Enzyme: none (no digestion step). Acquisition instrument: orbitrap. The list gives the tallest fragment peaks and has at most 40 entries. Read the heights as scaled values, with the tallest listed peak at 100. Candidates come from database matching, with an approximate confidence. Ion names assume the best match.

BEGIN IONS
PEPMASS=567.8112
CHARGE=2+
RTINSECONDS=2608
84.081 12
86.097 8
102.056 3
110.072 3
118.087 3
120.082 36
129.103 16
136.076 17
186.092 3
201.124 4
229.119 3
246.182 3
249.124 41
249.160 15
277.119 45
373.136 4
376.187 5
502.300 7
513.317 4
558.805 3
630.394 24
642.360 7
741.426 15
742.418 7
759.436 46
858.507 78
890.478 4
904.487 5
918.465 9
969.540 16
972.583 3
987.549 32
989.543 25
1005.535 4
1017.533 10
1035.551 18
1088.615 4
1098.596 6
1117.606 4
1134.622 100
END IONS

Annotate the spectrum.
118.087 y1 +V
502.300 y4 +REV
630.394 y5 +K
759.436 y6 +E
858.507 y7 +V
987.549 y8 +E
277.119 b2 +FE
376.187 b3 +V
918.465 b7
1017.533 b8 +V
741.426 y6-H2O
742.418 y6-NH3
969.540 y8-H2O
249.124 a2
890.478 a7
989.543 a8
558.805 p-H2O(2+)
1134.622 p
201.124 internal-EV-CO
229.119 internal-EV
513.317 internal-VEKR
84.081 imm(K-NH3)
102.056 imm(E)
120.082 imm(F)

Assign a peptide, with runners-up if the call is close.
FEVEKREVV 99%